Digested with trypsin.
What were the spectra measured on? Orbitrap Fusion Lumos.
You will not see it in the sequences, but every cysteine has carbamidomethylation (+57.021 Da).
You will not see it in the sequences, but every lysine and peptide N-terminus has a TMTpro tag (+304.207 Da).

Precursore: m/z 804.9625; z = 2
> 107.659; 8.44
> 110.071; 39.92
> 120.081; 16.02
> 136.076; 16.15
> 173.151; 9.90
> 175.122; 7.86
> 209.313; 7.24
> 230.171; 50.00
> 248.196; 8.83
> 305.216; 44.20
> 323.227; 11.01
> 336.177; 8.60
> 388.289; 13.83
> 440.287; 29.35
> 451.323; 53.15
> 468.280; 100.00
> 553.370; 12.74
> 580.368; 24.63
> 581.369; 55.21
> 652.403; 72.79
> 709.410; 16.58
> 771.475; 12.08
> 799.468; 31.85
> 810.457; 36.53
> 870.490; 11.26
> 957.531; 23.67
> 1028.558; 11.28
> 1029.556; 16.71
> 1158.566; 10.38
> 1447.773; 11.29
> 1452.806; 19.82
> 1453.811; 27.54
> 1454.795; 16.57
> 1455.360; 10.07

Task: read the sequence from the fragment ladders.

At charge 2+, a precursor m/z of 804.9625 gives a neutral mass of 1607.910 Da.

y series, reading in from the C-terminus, initial value water plus a proton (19.018):
y1 451.323: +432.305 = K(+304.21)
y2 580.368: +129.045 = E
y3 709.410: +129.042 = E
y4 810.457: +101.047 = T
y5 957.531: +147.074 = F
y6 1028.558: +71.027 = A
Gap between the last y ion and the whole peptide (MH+): 580.36 = perhaps L/I + Y, after taking off the terminal +304.21 (order unknown)

Here is the b series, read from the N-terminus and starting from a proton (1.007):
b1 468.280: +467.273 = Y with the terminal +304.21
b2 581.369: +113.089 = L/I
b3 652.403: +71.034 = A
b4 799.468: +147.065 = F
b6 1029.556: +230.088 = perhaps E + T (order unknown)
Last b -> MH+ - H2O (whole peptide): 561.35 = perhaps E + K(+304.21) (order unknown)

matched_peptide = YLAFTEEK; calculated_mass = 1607.906 Da. The steps do not tell L from I, so the letters chosen there are not shown by the ladders.

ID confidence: 0.99
Marked peaks: 120.081: imm(F) | 136.076: imm(Y) | 305.216: cleaved tag | 440.287: a1 | 451.323: y1 | 468.280: b1 | 553.370: a2 | 580.368: y2 | 581.369: b2 | 652.403: b3 | 709.410: y3 | 771.475: a4 | 799.468: b4 | 810.457: y4 | 957.531: y5 | 1028.558: y6 | 1029.556: b6